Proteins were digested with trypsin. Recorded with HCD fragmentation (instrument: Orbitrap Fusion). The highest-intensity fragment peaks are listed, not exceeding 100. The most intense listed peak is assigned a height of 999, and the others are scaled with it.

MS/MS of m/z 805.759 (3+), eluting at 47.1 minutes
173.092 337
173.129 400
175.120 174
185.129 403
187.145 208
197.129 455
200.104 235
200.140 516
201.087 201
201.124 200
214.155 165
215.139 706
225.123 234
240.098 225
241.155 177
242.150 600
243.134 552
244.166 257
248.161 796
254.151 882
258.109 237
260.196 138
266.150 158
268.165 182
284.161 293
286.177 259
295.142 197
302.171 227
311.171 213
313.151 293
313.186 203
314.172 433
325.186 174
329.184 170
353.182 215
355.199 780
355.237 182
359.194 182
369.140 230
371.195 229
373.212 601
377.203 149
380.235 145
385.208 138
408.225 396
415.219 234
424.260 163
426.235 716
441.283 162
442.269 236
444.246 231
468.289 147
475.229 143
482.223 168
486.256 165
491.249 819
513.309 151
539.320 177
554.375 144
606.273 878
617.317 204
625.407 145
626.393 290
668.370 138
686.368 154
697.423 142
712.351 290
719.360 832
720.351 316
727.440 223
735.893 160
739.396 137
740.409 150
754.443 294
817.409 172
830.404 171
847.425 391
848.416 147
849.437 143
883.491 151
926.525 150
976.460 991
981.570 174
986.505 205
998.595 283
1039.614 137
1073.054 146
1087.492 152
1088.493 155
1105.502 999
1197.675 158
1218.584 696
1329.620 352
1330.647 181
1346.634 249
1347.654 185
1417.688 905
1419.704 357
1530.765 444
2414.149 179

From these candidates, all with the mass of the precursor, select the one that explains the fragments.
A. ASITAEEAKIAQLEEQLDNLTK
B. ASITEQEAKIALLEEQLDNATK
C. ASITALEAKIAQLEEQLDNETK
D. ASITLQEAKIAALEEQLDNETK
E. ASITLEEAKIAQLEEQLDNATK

Option C, ASITALEAKIAQLEEQLDNETK.

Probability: 98%
Interpreted peaks:
m/z 1105.502: y9
m/z 976.460: y8
m/z 1417.688: y12
m/z 254.151: b3-H2O
m/z 606.273: y5
m/z 719.360: y6
m/z 491.249: y4
m/z 248.161: y2
m/z 355.199: b4-H2O
m/z 426.235: b5-H2O
m/z 215.139: int IT
m/z 1218.584: y10
m/z 373.212: b4
m/z 242.150: int QL
m/z 243.134: int LE
m/z 200.140: int AK
m/z 197.129: int IT-H2O
m/z 1530.765: y13
m/z 314.172: int ALE
m/z 185.129: int AL
m/z 173.129: int SI-CO
m/z 847.425: y7
m/z 1329.620: y11-NH3
m/z 173.092: int TA
m/z 284.161: int SIT-H2O
m/z 998.595: b10
m/z 286.177: int ITA
m/z 244.166: a3
m/z 1346.634: y11
m/z 258.109: int EQ
m/z 442.269: int LEAK
m/z 200.104: int AQ
m/z 415.219: int TALE
m/z 225.123: int LE-H2O
m/z 444.246: b5
m/z 371.195: int QLE
m/z 302.171: int SIT
m/z 240.098: int EQ-H2O
m/z 353.182: int QLE-H2O
m/z 311.171: int EAK-H2O
m/z 187.145: int IT-CO
m/z 986.505: y17^2
m/z 313.186: int IAQ
m/z 201.087: int EA
m/z 201.124: int SI
m/z 359.194: y3-H2O
m/z 268.165: int ITA-H2O
m/z 539.320: b6-H2O
m/z 981.570: b10-NH3
m/z 830.404: y7-NH3
m/z 329.184: int EAK
m/z 214.155: int QL-CO
m/z 441.283: int KIAQ
m/z 1197.675: b12
m/z 1088.493: y9-NH3
m/z 686.368: b7
m/z 1087.492: y9-H2O
m/z 377.203: y3
m/z 668.370: b7-H2O
m/z 385.208: int ALEA
m/z 739.396: b8-H2O